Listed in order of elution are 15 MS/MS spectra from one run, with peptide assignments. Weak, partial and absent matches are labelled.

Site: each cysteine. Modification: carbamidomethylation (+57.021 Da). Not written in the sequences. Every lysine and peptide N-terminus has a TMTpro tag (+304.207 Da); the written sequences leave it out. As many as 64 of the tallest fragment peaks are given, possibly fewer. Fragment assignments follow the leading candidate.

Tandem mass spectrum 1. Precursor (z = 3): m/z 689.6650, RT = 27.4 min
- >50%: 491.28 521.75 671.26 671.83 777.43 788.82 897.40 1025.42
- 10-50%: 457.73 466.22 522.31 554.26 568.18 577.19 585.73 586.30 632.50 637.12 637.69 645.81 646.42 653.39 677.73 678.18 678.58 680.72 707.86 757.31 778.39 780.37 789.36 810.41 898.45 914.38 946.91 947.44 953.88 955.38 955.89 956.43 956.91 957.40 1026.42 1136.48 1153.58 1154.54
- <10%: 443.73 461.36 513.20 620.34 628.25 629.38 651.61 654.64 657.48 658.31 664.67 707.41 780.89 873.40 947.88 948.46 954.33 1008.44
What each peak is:
* 554.26 = y4
* 810.41 = y6 +QQ
* 897.40 = y7 +S
* 1025.42 = y8 +Q
* 513.20 = y8++
* 645.81 = y10++ +HQ
* 788.82 = y13++ +TGQ
* 491.28 = b2 +AD
* 777.43 = b5 +TGQ
* 914.38 = b6 +H
* 457.73 = b6++
* 521.75 = b7++ +Q
* 585.73 = b8++ +Q
* 629.38 = b9++ +S
* 757.31 = b11++ +QQ
* 946.91 = b14++ +SYE
* 1008.44 = y8-NH3
* 1136.48 = y9-NH3
* 620.34 = b9-H2O++
* 873.40 = b13-H2O++
* 1153.58 = y9 or b8-NH3
* 778.39 = b5 isotope
* 898.45 = y7 isotope
* 1026.42 = y8 isotope
Sequences that fit: {"ADTGQHQQSQQSYER": "almost certain, 99%"}
Molecular formula: C78[13C]7H132N26[15N]2O32

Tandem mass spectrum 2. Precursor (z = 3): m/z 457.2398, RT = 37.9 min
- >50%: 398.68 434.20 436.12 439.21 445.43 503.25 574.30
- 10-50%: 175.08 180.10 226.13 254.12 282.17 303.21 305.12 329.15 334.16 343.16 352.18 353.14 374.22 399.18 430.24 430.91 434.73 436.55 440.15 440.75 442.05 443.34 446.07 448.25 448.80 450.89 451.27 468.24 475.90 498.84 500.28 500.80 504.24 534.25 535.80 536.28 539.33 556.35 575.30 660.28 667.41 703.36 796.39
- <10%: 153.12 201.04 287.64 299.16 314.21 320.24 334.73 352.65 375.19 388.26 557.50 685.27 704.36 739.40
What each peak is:
* 175.08 = y1 +R
* 303.21 = y2 +Q
* 374.22 = y3 +A
* 503.25 = y4 +E
* 574.30 = y5 +A
* 287.64 = y5++
* 703.36 = y6 +E
* 352.18 = y6++
* 468.24 = b1 +Y
* 539.33 = b2 +A
* 667.41 = b3 +Q
* 796.39 = b4 +E
* 398.68 = b4++
* 434.20 = b5++ +A
* 498.84 = b6++ +E
* 534.25 = b7++ +A
* 375.19 = y3 isotope
* 504.24 = y4 isotope
* 575.30 = y5 isotope
* 704.36 = y6 isotope
Sequences that fit: {"YAQEAEAQR": "almost certain, 99%"}
Molecular formula: C52[13C]7H93N15[15N]2O20

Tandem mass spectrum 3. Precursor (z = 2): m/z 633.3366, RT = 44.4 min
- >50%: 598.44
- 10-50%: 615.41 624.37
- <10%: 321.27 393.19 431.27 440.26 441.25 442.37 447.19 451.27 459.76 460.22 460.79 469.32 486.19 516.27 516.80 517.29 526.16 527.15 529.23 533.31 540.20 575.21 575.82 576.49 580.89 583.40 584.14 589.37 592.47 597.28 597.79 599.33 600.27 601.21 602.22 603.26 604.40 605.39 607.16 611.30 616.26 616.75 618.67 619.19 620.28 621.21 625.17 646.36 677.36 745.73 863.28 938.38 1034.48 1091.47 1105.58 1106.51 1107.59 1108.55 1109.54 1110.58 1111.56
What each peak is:
* 646.36 = y6
* 620.28 = b3 +AED
* 1091.47 = b8
* 592.47 = a3
* 624.37 = p-H2O++
* 621.21 = b3 isotope
Sequences that fit: {"AEDTAALDR": "about even, 55%"}

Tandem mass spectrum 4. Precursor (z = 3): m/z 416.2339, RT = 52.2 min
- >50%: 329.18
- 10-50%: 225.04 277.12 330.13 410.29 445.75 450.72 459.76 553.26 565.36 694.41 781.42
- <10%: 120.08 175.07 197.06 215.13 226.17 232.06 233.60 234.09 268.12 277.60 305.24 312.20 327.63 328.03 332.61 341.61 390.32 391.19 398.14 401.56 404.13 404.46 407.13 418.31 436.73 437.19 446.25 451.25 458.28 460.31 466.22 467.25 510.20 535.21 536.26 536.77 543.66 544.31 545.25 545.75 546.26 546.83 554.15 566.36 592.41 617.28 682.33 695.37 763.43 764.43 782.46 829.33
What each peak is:
* 175.07 = y1 +R
* 329.18 = y3 +PG
* 466.22 = y4 +H
* 233.60 = y4++
* 553.26 = y5 +S
* 277.12 = y5++
* 682.33 = y6 +E
* 829.33 = y7 +F
* 418.31 = b1 +I
* 565.36 = b2 +F
* 694.41 = b3 +E
* 781.42 = b4 +S
* 459.76 = b5++ +H
* 763.43 = b4-H2O
* 450.72 = b5-H2O++
* 390.32 = a1
* 410.29 = p-H2O+++
* 120.08 = immonium F
* 467.25 = y4 isotope
* 554.15 = y5 isotope
* 566.36 = b2 isotope
* 695.37 = b3 isotope
* 764.43 = b4-H2O isotope
* 782.46 = b4 isotope
Sequences that fit: {"IFESHPGR": "almost certain, 99%"}
Molecular formula: C50[13C]7H88N14[15N]2O15

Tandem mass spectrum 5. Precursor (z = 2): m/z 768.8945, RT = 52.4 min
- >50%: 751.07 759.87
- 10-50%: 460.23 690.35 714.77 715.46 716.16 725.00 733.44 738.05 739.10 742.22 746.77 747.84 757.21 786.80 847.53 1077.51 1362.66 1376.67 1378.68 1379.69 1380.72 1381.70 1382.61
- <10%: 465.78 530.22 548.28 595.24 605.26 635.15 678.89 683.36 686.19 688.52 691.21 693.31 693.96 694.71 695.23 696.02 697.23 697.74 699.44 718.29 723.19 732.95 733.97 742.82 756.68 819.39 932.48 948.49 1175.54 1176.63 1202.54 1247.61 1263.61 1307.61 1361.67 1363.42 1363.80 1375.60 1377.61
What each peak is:
* 460.23 = y4
* 690.35 = y6 +TE
* 819.39 = y7 +E
* 932.48 = y8 +L
* 1175.54 = y11 +GGE
* 605.26 = b4
* 718.29 = b5 +L
* 847.53 = b6 +E
* 948.49 = b7 +T
* 1077.51 = b8 +E
* 1176.63 = b9 +V
* 1247.61 = b10 +A
* 1362.66 = b11 +D
* 759.87 = p-H2O++
* 691.21 = y6 isotope
Sequences that fit: {"GGGELETEVADR": "almost certain, 99%"}
Molecular formula: C57[13C]7H106N16[15N]2O25

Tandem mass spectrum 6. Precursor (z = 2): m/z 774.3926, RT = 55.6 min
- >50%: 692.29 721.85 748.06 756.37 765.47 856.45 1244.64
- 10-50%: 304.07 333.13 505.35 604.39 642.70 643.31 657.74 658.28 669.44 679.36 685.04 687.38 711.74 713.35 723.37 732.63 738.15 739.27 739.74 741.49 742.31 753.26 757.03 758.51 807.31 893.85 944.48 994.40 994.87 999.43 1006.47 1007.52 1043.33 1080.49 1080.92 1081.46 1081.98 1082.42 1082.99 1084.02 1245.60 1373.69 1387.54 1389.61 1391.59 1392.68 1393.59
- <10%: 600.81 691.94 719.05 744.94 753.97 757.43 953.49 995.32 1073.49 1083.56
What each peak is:
* 304.07 = y2 +ER
* 692.29 = y5 +WSD
* 807.31 = y6 +D
* 944.48 = y7 +H
* 1043.33 = y8 +V
* 505.35 = b2 +SI
* 604.39 = b3 +V
* 741.49 = b4 +H
* 856.45 = b5 +D
* 1244.64 = b8 +WSD
* 1373.69 = b9 +E
* 687.38 = b9++
* 723.37 = b4-H2O
* 765.47 = p-H2O++
* 1245.60 = b8 isotope
Sequences that fit: {"SIVHDWSDER": "almost certain, 99%"}
Molecular formula: C61[13C]7H103N17[15N]2O22

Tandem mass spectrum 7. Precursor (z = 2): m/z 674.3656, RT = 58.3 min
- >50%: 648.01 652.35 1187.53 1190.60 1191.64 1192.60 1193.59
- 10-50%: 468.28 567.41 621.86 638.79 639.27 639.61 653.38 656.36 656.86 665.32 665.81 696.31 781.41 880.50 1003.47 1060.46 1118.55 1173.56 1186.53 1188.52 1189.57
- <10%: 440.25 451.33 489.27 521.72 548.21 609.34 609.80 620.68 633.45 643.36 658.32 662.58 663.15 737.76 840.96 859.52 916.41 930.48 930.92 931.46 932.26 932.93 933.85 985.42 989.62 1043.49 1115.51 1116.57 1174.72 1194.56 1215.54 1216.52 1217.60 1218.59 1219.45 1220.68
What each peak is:
* 489.27 = y5
* 652.35 = y6 +Y
* 781.41 = y7 +E
* 880.50 = y8 +V
* 468.28 = b1 +Y
* 567.41 = b2 +V
* 696.31 = b3 +E
* 859.52 = b4 +Y
* 916.41 = b5 +G
* 1003.47 = b6 +S
* 1060.46 = b7 +G
* 1173.56 = b8 +L
* 985.42 = b6-H2O
* 440.25 = a1
* 665.32 = p-H2O++
* 653.38 = y6 isotope
* 1174.72 = b8 isotope
Sequences that fit: {"YVEYGSGLR": "almost certain, 99%"}
Molecular formula: C55[13C]7H95N13[15N]2O18

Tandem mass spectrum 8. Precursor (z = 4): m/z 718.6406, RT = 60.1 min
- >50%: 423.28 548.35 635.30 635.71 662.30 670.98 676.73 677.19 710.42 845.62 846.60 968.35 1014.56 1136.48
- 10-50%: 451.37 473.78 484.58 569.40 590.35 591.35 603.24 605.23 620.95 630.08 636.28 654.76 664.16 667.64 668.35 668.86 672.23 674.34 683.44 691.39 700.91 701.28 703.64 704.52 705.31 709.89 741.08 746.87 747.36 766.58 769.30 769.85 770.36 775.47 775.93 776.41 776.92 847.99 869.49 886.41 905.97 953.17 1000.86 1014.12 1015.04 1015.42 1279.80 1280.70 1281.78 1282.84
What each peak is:
* 451.37 = y1 +K
* 548.35 = y2 +P
* 635.30 = y3 +S
* 845.62 = y5 +PL
* 775.47 = y9++
* 603.24 = y11+++ +AW
* 968.35 = b5
* 1136.48 = b7 +PA
* 769.30 = b10++ +WNT
* 1014.12 = b12++ +GK
* 662.30 = b8++ or b3-H2O
Sequences that fit: {"CQSQCPAWNTGKPLSPK": "almost certain, 99%"}
Molecular formula: C107[13C]21H206N28[15N]6O35S2

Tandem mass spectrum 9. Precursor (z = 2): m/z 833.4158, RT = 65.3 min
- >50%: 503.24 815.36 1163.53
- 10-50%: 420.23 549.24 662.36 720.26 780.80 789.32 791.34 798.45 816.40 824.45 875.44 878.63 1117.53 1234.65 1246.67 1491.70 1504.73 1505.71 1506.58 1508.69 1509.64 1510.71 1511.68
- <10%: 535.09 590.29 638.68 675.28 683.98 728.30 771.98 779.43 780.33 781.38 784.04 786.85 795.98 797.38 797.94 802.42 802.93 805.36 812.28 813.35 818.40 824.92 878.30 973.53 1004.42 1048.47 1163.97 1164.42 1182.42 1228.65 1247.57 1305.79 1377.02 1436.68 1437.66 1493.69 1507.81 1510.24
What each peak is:
* 503.24 = y5
* 675.28 = y7 +GD
* 875.44 = y9 +SL
* 1004.42 = y10 +E
* 1117.53 = y11 +L
* 1246.67 = y12 +E
* 420.23 = b1 +D
* 549.24 = b2 +E
* 662.36 = b3 +L
* 791.34 = b4 +E
* 878.63 = b5 +S
* 1048.47 = b7 +LG
* 1163.53 = b8 +D
* 1234.65 = b9 +A
* 1305.79 = b10 +A
* 1491.70 = b12 +AD
* 1228.65 = y12-H2O
* 973.53 = b6-H2O
* 824.45 = p-H2O++
* 1247.57 = y12 isotope
Sequences that fit: {"DELESLGDAAADR": "almost certain, 99%"}
Molecular formula: C62[13C]7H113N17[15N]2O28

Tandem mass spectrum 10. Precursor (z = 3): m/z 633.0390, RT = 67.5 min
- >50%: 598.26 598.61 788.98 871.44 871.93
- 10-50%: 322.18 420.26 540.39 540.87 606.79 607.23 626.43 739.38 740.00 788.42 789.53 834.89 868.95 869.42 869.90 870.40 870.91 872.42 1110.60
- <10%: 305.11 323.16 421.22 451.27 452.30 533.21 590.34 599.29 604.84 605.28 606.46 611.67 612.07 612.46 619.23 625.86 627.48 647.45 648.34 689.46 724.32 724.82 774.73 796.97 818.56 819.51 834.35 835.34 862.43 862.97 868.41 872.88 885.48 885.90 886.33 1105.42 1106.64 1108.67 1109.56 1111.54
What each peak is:
* 322.18 = y2 +FR
* 451.27 = y3 +E
* 647.45 = y5 +PV
* 540.39 = y6++ +K
* 604.84 = y7++ +E
* 739.38 = y10++ +LGV
* 420.26 = b1 +D
* 590.34 = b3 +LG
* 689.46 = b4 +V
* 818.56 = b5 +E
* 625.86 = b6++ +K
* 788.42 = b9++ +PVE
* 862.43 = b10++ +F
* 305.11 = y2-NH3
* 421.22 = b1 isotope
* 819.51 = b5 isotope
Sequences that fit: {"DLGVEKPVEFR": "highly likely, 90%"}
Molecular formula: C74[13C]14H143N17[15N]4O24

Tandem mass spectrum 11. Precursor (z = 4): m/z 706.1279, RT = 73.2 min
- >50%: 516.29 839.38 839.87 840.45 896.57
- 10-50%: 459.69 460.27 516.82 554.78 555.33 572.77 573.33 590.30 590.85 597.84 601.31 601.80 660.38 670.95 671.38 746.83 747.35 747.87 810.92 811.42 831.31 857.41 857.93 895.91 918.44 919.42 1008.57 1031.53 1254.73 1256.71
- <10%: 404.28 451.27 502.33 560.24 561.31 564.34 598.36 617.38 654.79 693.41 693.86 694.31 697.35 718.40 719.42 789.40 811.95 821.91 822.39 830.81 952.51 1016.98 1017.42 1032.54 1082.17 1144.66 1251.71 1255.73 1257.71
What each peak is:
* 617.38 = y5
* 554.78 = y10++
* 590.30 = y11++ +A
* 718.40 = y13++ +QQ
* 747.35 = y14++ +G
* 810.92 = y15++ +Q
* 839.38 = y16++ +G
* 895.91 = y17++ +I
* 597.84 = y17+++
* 952.51 = y18++ +I
* 1016.98 = y19++ +E
* 561.31 = b2 +QQ
* 660.38 = b3 +V
* 789.40 = b4 +E
* 918.44 = b5 +E
* 459.69 = b5++
* 1031.53 = b6 +I
* 516.29 = b6++
* 1144.66 = b7 +I
* 572.77 = b7++
* 822.39 = b12++
* 857.41 = b13++ +A
* 502.33 = y4-H2O
* 919.42 = b5 isotope
* 1032.54 = b6 isotope
Sequences that fit: {"QQVEEIIGQGQQAPSGHIPFTPR": "almost certain, 99%"}
Molecular formula: C118[13C]7H198N34[15N]2O38

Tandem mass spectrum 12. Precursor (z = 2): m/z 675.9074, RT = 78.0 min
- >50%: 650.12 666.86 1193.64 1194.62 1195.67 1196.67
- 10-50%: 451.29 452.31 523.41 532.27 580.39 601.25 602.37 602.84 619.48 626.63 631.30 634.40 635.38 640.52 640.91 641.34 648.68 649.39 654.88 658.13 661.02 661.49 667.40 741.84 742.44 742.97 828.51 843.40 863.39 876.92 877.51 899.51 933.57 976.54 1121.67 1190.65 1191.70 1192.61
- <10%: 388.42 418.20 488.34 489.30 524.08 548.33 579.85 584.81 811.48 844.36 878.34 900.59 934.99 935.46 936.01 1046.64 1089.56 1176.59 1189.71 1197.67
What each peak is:
* 488.34 = y4
* 828.51 = y8
* 899.51 = y9 +A
* 452.31 = b1 +F
* 523.41 = b2 +A
* 580.39 = b3 +G
* 863.39 = b6 +PSV
* 976.54 = b7 +L
* 1089.56 = b8 +L
* 1176.59 = b9 +S
* 811.48 = y8-NH3
* 649.39 = a4
* 666.86 = p-H2O++
* 900.59 = y9 isotope
Sequences that fit: {"FAGPSVLLSR": "almost certain, 98%"}
Molecular formula: C56[13C]7H104N14[15N]2O16

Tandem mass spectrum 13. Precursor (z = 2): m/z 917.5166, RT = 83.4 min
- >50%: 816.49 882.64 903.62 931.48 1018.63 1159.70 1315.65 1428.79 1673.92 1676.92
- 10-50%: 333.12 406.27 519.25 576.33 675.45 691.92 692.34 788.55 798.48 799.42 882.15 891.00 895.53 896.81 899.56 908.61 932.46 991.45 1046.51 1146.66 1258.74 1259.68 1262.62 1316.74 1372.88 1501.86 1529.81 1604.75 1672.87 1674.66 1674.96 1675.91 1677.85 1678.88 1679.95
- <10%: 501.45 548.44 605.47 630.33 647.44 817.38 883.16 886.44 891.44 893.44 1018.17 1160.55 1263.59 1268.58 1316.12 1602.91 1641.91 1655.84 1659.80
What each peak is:
* 333.12 = y3 +SAR
* 816.49 = y7
* 931.48 = y8 +D
* 1046.51 = y9 +D
* 1159.70 = y10 +I
* 1258.74 = y11 +V
* 1315.65 = y12 +G
* 1428.79 = y13 +I
* 406.27 = b1 +T
* 519.25 = b2 +I
* 576.33 = b3 +G
* 675.45 = b4 +V
* 788.55 = b5 +I
* 903.62 = b6 +D
* 1018.63 = b7 +D
* 1146.66 = b8 +Q
* 1259.68 = b9 +L
* 1372.88 = b10 +L
* 1501.86 = b11 +E
* 1659.80 = b13 +SA
* 798.48 = y7-H2O
* 799.42 = y7-NH3
* 501.45 = b2-H2O
* 886.44 = b6-NH3
* 1641.91 = b13-H2O
* 548.44 = a3
* 647.44 = a4
* 908.61 = p-H2O++
* 817.38 = y7 isotope
* 932.46 = y8 isotope
* 1160.55 = y10 isotope
Sequences that fit: {"TIGVIDDQLLESAR": "almost certain, 99%"}
Molecular formula: C73[13C]7H137N19[15N]2O27

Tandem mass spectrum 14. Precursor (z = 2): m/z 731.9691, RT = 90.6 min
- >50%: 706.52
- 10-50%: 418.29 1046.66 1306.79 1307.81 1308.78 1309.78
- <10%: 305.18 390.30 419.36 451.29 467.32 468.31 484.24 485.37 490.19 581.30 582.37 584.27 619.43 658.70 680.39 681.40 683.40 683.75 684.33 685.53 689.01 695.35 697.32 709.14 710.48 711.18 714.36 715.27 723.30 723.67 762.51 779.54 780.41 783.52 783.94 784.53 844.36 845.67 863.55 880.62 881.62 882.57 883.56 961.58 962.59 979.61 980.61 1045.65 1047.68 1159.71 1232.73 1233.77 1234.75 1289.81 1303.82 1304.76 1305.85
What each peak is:
* 484.24 = y4
* 684.33 = y6 +TV
* 783.52 = y7 +V
* 882.57 = y8 +V
* 1045.65 = y9 +Y
* 418.29 = b1 +L
* 581.30 = b2 +Y
* 680.39 = b3 +V
* 779.54 = b4 +V
* 880.62 = b5 +T
* 979.61 = b6 +V
* 467.32 = y4-NH3
* 961.58 = b6-H2O
* 962.59 = b6-NH3
* 390.30 = a1
* 419.36 = b1 isotope
* 485.37 = y4 isotope
* 881.62 = b5 isotope
Sequences that fit: {"LYVVTVPLVR": "highly likely, 90%"}
Molecular formula: C64[13C]7H120N14[15N]2O16

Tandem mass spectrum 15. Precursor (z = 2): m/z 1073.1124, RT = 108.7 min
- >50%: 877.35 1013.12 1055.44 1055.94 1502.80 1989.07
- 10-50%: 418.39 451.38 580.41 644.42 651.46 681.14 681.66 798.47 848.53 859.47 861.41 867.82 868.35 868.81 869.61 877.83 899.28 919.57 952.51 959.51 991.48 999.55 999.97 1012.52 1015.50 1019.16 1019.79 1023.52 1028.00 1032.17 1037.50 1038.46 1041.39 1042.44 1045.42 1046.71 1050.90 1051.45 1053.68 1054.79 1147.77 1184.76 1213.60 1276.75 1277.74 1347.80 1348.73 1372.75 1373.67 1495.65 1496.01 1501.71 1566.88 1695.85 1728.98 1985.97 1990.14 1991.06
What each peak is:
* 451.38 = y1 +K
* 580.41 = y2 +E
* 651.46 = y3 +A
* 798.47 = y4 +F
* 869.61 = y5 +A
* 1372.75 = y9
* 1501.71 = y10 +E
* 418.39 = b1 +L
* 644.42 = b3 +LI
* 1147.77 = b7
* 1276.75 = b8 +E
* 1347.80 = b9 +A
* 1277.74 = b8 isotope
* 1373.67 = y9 isotope
Sequences that fit: {"LLIECTLEAFAEK": "highly likely, 90%"}
Molecular formula: C85[13C]14H163N17[15N]4O28S

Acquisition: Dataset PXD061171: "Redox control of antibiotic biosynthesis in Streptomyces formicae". Taxon: Streptomyces formicae. Sample details: material: whole-cell biomass; medium: SFM agar; time: 5 days growth. The proteins underwent trypsin digestion. Instrument used: Orbitrap Eclipse. Fragmentation used: CID. Fragment m/z values are accurate only to about 0.5.